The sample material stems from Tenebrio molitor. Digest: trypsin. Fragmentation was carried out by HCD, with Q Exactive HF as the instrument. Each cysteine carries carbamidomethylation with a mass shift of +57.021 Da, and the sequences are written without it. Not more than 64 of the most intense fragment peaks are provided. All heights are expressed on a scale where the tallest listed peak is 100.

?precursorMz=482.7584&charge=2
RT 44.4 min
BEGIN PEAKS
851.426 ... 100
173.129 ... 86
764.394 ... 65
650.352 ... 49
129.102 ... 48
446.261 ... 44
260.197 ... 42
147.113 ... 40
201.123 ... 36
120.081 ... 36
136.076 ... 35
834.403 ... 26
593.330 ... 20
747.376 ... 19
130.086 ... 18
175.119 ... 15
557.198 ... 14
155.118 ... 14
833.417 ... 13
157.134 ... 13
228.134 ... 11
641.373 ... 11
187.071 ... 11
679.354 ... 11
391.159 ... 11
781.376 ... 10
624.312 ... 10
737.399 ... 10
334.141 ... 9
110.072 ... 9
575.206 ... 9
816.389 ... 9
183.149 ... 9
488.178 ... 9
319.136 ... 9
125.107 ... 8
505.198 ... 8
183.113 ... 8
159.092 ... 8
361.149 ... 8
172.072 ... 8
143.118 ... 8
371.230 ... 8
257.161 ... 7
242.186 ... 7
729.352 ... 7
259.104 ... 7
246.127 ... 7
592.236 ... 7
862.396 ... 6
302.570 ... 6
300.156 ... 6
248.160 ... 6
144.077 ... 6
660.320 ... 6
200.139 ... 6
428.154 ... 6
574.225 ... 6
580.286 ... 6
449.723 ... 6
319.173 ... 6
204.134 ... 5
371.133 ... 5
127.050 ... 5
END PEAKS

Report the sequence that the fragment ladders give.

In neutral form, the 2+ precursor at m/z 482.7584 has a mass of 963.502 Da.

Series: y; read from: C-terminus; start: water plus a proton (19.018):
y1 147.113: +128.095 = K
y2 260.197: +113.084 = L/I
y? 446.261: +186.064 = a gap that fits W, or A + D, or E + G (order open)
y? 593.330: +147.069 = F
y? 650.352: +57.022 = G
y? 764.394: +114.042 = N
y? 851.426: +87.032 = S
Delta mass, final y ion to intact peptide (MH+): 113.08 = L/I

Partial sequence: LSNGF[186.064 Da]LK. L = Leu or Ile.

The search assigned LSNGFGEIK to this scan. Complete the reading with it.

186.064 Da is GE, whose residues add up to 186.064.
Calculated mass 963.503 Da; observed 963.502 Da.

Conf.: 99%
Assignments:
* 120.081 = imm. F
* 129.102 = y1-18
* 130.086 = y1-17
* 144.077 = internal-NG-28
* 147.113 = y1
* 172.072 = internal-NG
* 173.129 = a2
* 183.113 = b2-18
* 187.071 = internal-GE
* 201.123 = b2
* 242.186 = y2-18
* 259.104 = internal-SNG
* 260.197 = y2
* 300.156 = internal-GEI
* 334.141 = internal-FGE
* 371.230 = y3-18
* 391.159 = internal-GFGE
* 446.261 = y4
* 593.330 = y5
* 650.352 = y6
* 764.394 = y7
* 833.417 = y8-18
* 834.403 = y8-17
* 851.426 = y8